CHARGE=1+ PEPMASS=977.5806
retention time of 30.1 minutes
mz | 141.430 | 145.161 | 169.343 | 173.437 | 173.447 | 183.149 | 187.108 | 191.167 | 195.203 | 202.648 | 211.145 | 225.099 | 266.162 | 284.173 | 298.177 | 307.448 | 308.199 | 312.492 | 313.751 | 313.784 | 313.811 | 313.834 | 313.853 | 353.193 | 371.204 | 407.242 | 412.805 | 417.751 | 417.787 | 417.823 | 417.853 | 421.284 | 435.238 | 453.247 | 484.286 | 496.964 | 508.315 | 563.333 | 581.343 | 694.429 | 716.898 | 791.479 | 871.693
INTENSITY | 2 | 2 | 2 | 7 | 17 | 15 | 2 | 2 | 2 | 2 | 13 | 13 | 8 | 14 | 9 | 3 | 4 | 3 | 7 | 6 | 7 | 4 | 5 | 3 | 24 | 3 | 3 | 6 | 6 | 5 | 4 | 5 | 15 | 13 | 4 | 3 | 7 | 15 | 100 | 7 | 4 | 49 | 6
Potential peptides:
  SVPLPISHK (99%)
Elemental formula: C45H76N12O12
Mass error: +2.8 ppm
Matched intensity: 71%
Bonds covered: 6 of 8
Source protein: Ubiquitin carboxyl-terminal hydrolase 11 (USP11, P51784)
Protein positions: 485-493
Protein's organism: Homo sapiens
Stretches of unproven order: S1-V2, H8-K9
Assigned peaks: 581.34 (y5); 791.48 (y7); 371.20 (y3); 435.24 (internal PISH); 183.15 (internal PL-CO); 563.33 (y5-H2O); 284.17 (y2); 225.10 (internal SH); 211.15 (internal PL); 298.18 (internal PIS); 266.16 (y2-H2O); 508.32 (internal PLPIS); 694.43 (y6); 421.28 (internal PLPI); 308.20 (internal PLP); 484.29 (y4); 353.19 (y3-H2O); 187.11 (b2)

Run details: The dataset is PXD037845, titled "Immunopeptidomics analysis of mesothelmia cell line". The origin of the sample is Homo sapiens. Note that the peptides were measured with no protease digestion. Instrument used: Orbitrap Fusion.